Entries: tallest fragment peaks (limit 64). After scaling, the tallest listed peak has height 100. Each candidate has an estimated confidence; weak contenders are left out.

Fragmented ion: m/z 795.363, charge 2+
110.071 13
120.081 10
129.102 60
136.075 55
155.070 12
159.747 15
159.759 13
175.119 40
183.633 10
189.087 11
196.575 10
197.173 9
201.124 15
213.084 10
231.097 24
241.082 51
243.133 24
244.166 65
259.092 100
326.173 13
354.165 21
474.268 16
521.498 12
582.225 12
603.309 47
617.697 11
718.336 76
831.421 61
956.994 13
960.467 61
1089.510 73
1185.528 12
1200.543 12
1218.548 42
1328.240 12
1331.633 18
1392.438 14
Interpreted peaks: 175.119 [y1 +R], 474.268 [y4 +AVE], 603.309 [y5 +E], 718.336 [y6 +D], 831.421 [y7 +L], 960.467 [y8 +E], 1089.510 [y9 +E], 1218.548 [y10 +E], 1331.633 [y11 +L], 259.092 [b2 +EE], 1200.543 [y10-18], 241.082 [b2-18], 354.165 [b3-18], 231.097 [a2], 243.133 [EL internal]
Interpretation: EELEEELDEAVER, 99%
Molecular formula: C65H104N16O30 | Calculated monoisotopic mass: 1588.7104 Da | Explained intensity: 62% | Bonds covered: 9 of 12 | From protein: Neuroendocrine convertase 2 (PCSK2, P16519) | Location: 617-629 | Organism: Homo sapiens | Precursor neutral mass: 1588.711 Da

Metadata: The sample derives from Homo sapiens. Sample details: material: cerebrospinal fluid. The protease used was trypsin. Measurements were performed with Q Exactive as the instrument. Where isotope peaks gave a fragment's charge, it was converted to its singly charged m/z.